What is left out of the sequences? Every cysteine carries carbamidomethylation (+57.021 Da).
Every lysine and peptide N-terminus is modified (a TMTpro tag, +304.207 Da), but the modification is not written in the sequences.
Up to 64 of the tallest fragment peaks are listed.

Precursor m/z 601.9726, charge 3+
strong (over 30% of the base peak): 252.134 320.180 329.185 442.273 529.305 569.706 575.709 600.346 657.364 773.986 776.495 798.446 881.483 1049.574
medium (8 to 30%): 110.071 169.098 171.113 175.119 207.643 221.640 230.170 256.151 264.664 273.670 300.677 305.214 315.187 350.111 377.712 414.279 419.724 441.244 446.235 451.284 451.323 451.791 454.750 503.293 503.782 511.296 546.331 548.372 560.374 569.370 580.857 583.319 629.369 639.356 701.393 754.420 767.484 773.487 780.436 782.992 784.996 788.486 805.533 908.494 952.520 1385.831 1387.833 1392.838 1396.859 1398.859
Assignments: [(175.119, "y1"), (503.293, "y4"), (600.346, "y5"), (300.677, "y5++"), (701.393, "y6"), (798.446, "y7"), (442.273, "b1"), (221.640, "b1++"), (529.305, "b2"), (657.364, "b3"), (329.185, "b3++"), (754.420, "b4"), (377.712, "b4++"), (583.319, "y5-NH3"), (780.436, "y7-H2O"), (881.483, "y8-H3PO4"), (441.244, "y8-H3PO4++"), (952.520, "y9-H3PO4"), (1049.574, "y10-H3PO4"), (511.296, "b2-H2O"), (256.151, "b2-H2O++"), (639.356, "b3-H2O"), (320.180, "b3-H2O++"), (908.494, "b6-H3PO4"), (454.750, "b6-H3PO4++"), (414.279, "a1"), (629.369, "a3"), (169.098, "internal PA"), (350.111, "internal PAT[+79.9663]"), (110.071, "Imm-H"), (305.214, "cleaved tag")]
Best match: HSQPAT[+79.9663]PTPLQSR, probability 99%
Mass error: -2.3 ppm
Backbone bonds with an ion: 9 of 12
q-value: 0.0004
From protein: PDZ and LIM domain protein 7 (PDLIM7, Q9NR12)
Protein positions: 246-258
Precursor neutral mass: 1802.896 Da

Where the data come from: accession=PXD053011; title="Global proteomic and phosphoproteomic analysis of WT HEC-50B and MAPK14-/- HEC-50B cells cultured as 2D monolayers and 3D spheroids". Taxon: Homo sapiens. Proteins were proteolysed with trypsin. The instrument was Orbitrap Exploris 480, and the fragmentation method was HCD.